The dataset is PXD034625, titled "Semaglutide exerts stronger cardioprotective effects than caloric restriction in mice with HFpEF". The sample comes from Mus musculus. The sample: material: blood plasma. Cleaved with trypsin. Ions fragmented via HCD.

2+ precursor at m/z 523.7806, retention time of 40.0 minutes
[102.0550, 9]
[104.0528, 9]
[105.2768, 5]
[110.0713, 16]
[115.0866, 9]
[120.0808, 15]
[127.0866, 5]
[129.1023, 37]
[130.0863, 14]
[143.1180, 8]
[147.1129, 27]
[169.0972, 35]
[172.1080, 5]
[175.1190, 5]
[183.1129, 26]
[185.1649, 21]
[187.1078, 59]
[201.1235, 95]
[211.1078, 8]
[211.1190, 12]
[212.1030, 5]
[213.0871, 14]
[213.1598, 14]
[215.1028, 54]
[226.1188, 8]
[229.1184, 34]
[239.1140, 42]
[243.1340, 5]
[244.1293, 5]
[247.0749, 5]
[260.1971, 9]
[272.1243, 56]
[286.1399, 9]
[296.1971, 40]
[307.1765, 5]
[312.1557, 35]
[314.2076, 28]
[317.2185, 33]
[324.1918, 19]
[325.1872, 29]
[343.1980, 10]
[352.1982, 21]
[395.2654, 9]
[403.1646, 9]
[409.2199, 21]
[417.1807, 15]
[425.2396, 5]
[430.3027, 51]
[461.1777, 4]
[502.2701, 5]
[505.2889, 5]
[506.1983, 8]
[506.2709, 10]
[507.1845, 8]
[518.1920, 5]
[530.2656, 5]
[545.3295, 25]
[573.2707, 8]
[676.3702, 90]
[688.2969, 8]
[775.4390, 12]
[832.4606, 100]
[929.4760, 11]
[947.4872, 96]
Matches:
1. VDGVMDLGIK (confidence 99%)
Formula: C45H79N11O15S
Precursor mass error: -1.1 ppm
Order taken from the database: none
Matched peaks:
[102.0550, 9] (none)
[104.0528, 9] (imm M)
[105.2768, 5] (none)
[110.0713, 16] (none)
[115.0866, 9] (none)
[120.0808, 15] (none)
[127.0866, 5] (none)
[129.1023, 37] (y1-H2O+)
[130.0863, 14] (y1-NH3+)
[143.1180, 8] (none)
[147.1129, 27] (y1+)
[169.0972, 35] (none)
[172.1080, 5] (none)
[175.1190, 5] (none)
[183.1129, 26] (none)
[185.1649, 21] (none)
[187.1078, 59] (a2+)
[201.1235, 95] (internal DL-CO)
[211.1078, 8] (none)
[211.1190, 12] (none)
[212.1030, 5] (none)
[213.0871, 14] (none)
[213.1598, 14] (none)
[215.1028, 54] (b2+)
[226.1188, 8] (none)
[229.1184, 34] (internal DL)
[239.1140, 42] (none)
[243.1340, 5] (none)
[244.1293, 5] (a3+)
[247.0749, 5] (internal MD)
[260.1971, 9] (y2+)
[272.1243, 56] (b3+)
[286.1399, 9] (internal DLG)
[296.1971, 40] (none)
[307.1765, 5] (none)
[312.1557, 35] (none)
[314.2076, 28] (none)
[317.2185, 33] (y3+)
[324.1918, 19] (none)
[325.1872, 29] (none)
[343.1980, 10] (none)
[352.1982, 21] (none)
[395.2654, 9] (none)
[403.1646, 9] (internal DGVM)
[409.2199, 21] (none)
[417.1807, 15] (internal MDLG)
[425.2396, 5] (none)
[430.3027, 51] (y4+)
[461.1777, 4] (none)
[502.2701, 5] (none)
[505.2889, 5] (none)
[506.1983, 8] (none)
[506.2709, 10] (none)
[507.1845, 8] (none)
[518.1920, 5] (none)
[530.2656, 5] (none)
[545.3295, 25] (y5+)
[573.2707, 8] (none)
[676.3702, 90] (y6+)
[688.2969, 8] (none)
[775.4390, 12] (y7+)
[832.4606, 100] (y8+)
[929.4760, 11] (y9-H2O+)
[947.4872, 96] (y9+)